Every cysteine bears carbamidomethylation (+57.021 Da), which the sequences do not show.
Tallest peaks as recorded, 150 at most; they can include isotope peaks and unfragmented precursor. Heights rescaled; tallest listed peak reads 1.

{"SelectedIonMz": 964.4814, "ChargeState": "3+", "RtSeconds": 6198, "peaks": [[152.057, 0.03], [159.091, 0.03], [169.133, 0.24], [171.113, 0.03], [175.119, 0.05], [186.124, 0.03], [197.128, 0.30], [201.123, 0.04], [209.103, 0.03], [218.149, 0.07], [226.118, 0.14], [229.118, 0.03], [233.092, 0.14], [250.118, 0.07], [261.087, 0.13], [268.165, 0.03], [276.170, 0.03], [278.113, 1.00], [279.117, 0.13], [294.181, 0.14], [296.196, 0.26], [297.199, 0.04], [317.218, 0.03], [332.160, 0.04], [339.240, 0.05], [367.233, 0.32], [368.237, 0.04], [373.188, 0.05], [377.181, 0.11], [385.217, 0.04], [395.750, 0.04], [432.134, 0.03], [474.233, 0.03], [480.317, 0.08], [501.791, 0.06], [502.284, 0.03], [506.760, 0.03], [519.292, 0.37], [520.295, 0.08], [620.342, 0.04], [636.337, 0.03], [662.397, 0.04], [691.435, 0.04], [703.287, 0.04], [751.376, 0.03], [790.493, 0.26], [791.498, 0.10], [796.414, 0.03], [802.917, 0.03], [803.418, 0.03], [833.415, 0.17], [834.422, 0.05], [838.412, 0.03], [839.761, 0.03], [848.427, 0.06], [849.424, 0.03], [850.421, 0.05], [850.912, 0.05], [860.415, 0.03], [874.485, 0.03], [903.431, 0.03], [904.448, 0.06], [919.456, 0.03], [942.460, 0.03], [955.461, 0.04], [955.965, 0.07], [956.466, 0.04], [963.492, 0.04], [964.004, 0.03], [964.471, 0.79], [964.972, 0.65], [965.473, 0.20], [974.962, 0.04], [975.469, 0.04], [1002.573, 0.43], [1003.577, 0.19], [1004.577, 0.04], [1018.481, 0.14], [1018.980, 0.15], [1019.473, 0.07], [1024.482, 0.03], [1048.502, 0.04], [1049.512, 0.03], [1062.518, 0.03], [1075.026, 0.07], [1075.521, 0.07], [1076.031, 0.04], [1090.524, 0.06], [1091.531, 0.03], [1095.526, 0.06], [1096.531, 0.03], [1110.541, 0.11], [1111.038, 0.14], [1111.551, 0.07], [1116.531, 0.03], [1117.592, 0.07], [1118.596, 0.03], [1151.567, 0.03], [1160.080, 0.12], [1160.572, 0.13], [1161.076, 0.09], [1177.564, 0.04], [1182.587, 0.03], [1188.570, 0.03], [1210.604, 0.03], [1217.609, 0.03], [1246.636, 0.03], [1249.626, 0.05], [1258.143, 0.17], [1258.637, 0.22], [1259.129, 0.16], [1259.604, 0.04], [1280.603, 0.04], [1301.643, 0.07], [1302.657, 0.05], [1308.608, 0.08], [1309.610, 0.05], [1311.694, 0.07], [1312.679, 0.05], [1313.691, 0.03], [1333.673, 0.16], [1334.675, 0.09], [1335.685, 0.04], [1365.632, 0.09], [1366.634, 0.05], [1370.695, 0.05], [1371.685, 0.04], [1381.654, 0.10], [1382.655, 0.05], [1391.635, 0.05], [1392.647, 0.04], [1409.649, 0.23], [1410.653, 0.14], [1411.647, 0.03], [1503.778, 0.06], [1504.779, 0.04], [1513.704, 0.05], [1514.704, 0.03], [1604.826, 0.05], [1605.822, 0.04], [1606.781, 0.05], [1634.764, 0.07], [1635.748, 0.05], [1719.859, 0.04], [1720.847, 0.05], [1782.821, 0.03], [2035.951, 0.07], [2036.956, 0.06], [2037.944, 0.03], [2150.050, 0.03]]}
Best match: YNVPVVAISNDDTGISEDPDVRFAVAK
Estimated probability: 0.99
Molecular formula: C127H199N33O44; Calculated monoisotopic mass: 2890.4349 Da; Intensity explained: 52%; Cleavages seen: 19 of 26; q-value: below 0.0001; From protein: Pterin-binding enzyme domain protein (SPO1863, Q5LSA5); Position in protein: 143-169; Neutral mass: 2890.422 Da; Order not fixed by the main ion series: Y1-N2, N10-D11, G14-I15, P19-D20, V21-R22, F23-A24, A26-K27
Labelled peaks:
169.133,VP-CO internal
171.113,VA internal
197.128,VP internal
201.123,y2-NH3
218.149,y2
250.118,a2
261.087,b2-NH3
268.165,y5++
278.113,b2
279.117,b2 M+1
296.196,VPV internal
297.199,VPV internal M+1
317.218,y3
367.233,PVVA internal
368.237,PVVA internal M+1
377.181,b3
395.750,y7++
432.134,SNDD internal
474.233,b4
480.317,PVVAI internal
501.791,y9++
790.493,y7
791.498,y7 M+1
802.917,y15++
803.418,y15++ M+1
974.962,y18++
975.469,y18++ M+1
1002.573,y9
1003.577,y9 M+1
1004.577,y9 M+2
1018.481,y19++
1018.980,y19++ M+1
1019.473,y19++ M+2
1075.026,y20++
1075.521,y20++ M+1
1076.031,y20++ M+2
1110.541,y21++
1111.038,y21++ M+1
1117.592,y10
1118.596,y10 M+1
1151.567,y22-NH3++
1160.080,y22++
1160.572,y22++ M+1
1161.076,y22++ M+2
1246.636,y11
1249.626,y24-NH3++
1258.143,y24++
1258.637,y24++ M+1
1259.129,y24++ M+2
1333.673,y12
1334.675,y12 M+1
1335.685,y12 M+2
1503.778,y14
1504.779,y14 M+1
1604.826,y15
1605.822,y15 M+1
1719.859,y16
2035.951,y19
2036.956,y19 M+1
2037.944,y19 M+2

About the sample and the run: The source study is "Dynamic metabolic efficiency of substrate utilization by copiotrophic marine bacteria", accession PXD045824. Species in the dataset: Alteromonas macleodii and Ruegeria pomeroyi DSS-3. Enzyme: trypsin. Spectra from Orbitrap Fusion.